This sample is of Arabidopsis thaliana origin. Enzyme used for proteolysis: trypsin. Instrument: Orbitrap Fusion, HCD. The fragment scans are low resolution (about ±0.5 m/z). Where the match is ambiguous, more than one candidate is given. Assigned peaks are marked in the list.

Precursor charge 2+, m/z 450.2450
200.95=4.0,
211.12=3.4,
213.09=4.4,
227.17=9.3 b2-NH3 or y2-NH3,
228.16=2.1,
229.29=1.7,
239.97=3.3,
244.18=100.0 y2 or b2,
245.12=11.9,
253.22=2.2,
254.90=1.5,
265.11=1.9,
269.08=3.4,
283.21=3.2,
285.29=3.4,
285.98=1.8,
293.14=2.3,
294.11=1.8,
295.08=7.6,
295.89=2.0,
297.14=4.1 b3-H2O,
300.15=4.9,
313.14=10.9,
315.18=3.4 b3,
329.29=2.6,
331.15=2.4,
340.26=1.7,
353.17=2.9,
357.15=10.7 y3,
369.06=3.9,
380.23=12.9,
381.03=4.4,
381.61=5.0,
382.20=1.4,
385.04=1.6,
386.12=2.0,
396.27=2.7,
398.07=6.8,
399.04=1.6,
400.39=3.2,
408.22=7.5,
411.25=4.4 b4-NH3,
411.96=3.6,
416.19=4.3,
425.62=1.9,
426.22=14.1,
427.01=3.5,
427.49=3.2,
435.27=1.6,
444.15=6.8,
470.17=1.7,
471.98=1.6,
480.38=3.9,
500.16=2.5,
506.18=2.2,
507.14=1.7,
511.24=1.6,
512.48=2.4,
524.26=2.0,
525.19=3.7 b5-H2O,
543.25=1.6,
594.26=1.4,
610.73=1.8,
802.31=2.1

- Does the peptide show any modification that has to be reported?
  None.

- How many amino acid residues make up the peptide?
  A total of 8 residues.

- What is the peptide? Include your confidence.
    ENALDLPK: high

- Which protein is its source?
  Non-specific lipid transfer protein GPI-anchored 3 (LTPG3, Q9LE56), residues 95 to 102; number of other genes with the same peptide: 1.

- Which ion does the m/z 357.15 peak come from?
  The peak at m/z 357.15 comes from y3, that is, the last 3 residues (LPK), charge 1+.

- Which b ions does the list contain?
  b3.

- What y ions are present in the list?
  y3.